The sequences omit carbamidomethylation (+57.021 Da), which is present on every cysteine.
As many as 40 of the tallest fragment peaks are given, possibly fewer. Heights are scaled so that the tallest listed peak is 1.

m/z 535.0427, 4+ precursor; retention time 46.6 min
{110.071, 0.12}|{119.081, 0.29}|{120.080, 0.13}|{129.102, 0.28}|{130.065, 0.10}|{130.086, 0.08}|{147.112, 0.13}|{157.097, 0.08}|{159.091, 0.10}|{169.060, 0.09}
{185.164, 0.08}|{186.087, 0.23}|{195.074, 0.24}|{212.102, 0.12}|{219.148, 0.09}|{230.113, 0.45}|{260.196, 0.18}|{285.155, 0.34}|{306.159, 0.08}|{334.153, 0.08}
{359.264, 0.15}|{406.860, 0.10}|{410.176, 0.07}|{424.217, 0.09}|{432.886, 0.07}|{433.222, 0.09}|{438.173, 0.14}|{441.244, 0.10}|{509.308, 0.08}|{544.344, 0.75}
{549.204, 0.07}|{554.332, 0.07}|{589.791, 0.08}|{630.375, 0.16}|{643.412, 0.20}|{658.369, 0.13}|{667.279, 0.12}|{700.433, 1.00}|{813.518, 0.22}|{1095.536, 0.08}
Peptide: TQNEGHPKWFVLGVGQVIK (confident, 99%)
Molecular formula: C99H153N27O26
Theoretical neutral mass: 2136.1480 Da
Precursor error: -3.0 ppm
Protein: Peptidyl-prolyl cis-trans isomerase FKBP7 (FKBP7, Q9Y680)
Protein positions: 76-94
Protein's organism: Homo sapiens
Precursor neutral mass: 2136.142 Da
Residues the ladder does not order: T1-Q2, N3-H6, P7-V11, G15-Q16
Explained peaks:
ion	m/z
y7	700.433
y5	544.344
b2	230.113
internal VGQ	285.155
y1-H2O	129.102
internal GQ	186.087
y8	813.518
y6	643.412
y2	260.196
y3	359.264
internal NEGH	438.173
imm(F)	120.080
internal PKWFV	658.369
y1	147.112
imm(H)	110.071
b6	667.279
b2-H2O	212.102
imm(W)	159.091
internal WFV	433.222
internal WF	334.153
y1-NH3	130.086
internal WF-CO	306.159
internal GV	157.097

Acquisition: Sample species: Homo sapiens. The digest was prepared with trypsin. The fragmentation method was HCD.